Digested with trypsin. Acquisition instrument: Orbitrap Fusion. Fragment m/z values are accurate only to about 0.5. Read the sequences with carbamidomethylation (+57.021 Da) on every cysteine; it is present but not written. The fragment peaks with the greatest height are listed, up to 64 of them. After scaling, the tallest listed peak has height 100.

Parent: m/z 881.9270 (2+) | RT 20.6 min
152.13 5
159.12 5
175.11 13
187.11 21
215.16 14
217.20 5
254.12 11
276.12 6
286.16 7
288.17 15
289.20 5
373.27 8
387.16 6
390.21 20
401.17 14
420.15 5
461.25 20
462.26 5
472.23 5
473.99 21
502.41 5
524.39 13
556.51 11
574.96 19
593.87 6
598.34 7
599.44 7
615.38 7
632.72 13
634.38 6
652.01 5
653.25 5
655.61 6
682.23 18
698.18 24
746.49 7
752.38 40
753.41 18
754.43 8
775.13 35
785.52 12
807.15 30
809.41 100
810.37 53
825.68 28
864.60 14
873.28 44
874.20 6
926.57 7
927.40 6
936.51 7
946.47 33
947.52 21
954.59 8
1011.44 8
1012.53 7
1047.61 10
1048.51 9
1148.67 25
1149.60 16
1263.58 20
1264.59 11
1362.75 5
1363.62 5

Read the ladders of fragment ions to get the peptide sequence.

Converting the precursor at m/z 881.9270 (2+) to neutral mass gives 1761.839 Da.

The y series is read from the C-terminus and starts from water plus a proton (19.018):
y1 175.11: +156.09 = R
y2 276.12: +101.01 = T
y ion 390.21: +114.09 = maybe N, or G + G
y ion 461.25: +71.04 = A
y ion 598.34: +137.09 = H
y ion 752.38: +154.04 = maybe G + P; order not shown
y ion 809.41: +57.03 = G
y ion 946.47: +137.06 = H
y ion 1047.61: +101.14 = T
y ion 1148.67: +101.06 = T
y ion 1263.58: +114.91 = D
y ion 1362.75: +99.17 = V
The last y ion falls 400.10 short of MH+, which corresponds to a gap that this step does not resolve

b fragments, read from the N-terminus, starting with one proton (1.007):
b2 215.16: +214.15 = maybe D + V, or L/I + T; order not shown
b ion 401.17: +186.01 = maybe W, or A + D, or E + G, or S + V; order not shown
b ion 615.38: +214.21 = maybe D + V, or L/I + T; order not shown
b ion 954.59: +339.21 = a gap that this step does not resolve
b ion 1011.44: +56.85 = G

From these steps alone: [214.15][186.01]VDTTHG[154.04]HA[114.09]TR.

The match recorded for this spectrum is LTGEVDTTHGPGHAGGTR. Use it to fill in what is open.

- LT: calculated 214.132, observed 214.15
- GE: calculated 186.064, observed 186.01
- PG: calculated 154.074, observed 154.04
- GG: calculated 114.043, observed 114.09
Whole peptide: calculated 1761.839 Da, measured 1761.839.

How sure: 0.99
Ion assignments: [(175.11, "y_1"), (187.11, "a_2"), (215.16, "b_2"), (254.12, "b_3-H2O"), (276.12, "y_2"), (390.21, "y_4"), (401.17, "b_4"), (461.25, "y_5"), (462.26, "y_5 13C"), (472.23, "a_5"), (473.99, "y_10++"), (524.39, "y_11++"), (574.96, "y_12++"), (598.34, "y_6"), (615.38, "b_6"), (746.49, "y_15++"), (752.38, "y_8"), (753.41, "y_8 13C"), (775.13, "y_16++"), (809.41, "y_9"), (810.37, "y_9 13C"), (825.68, "y_17++"), (873.28, "precursor-H2O++"), (936.51, "b_9-H2O"), (946.47, "y_10"), (947.52, "y_10 13C"), (954.59, "b_9"), (1011.44, "b_10"), (1047.61, "y_11"), (1148.67, "y_12"), (1149.60, "y_12 13C"), (1263.58, "y_13"), (1264.59, "y_13 13C"), (1362.75, "y_14"), (1363.62, "y_14 13C")]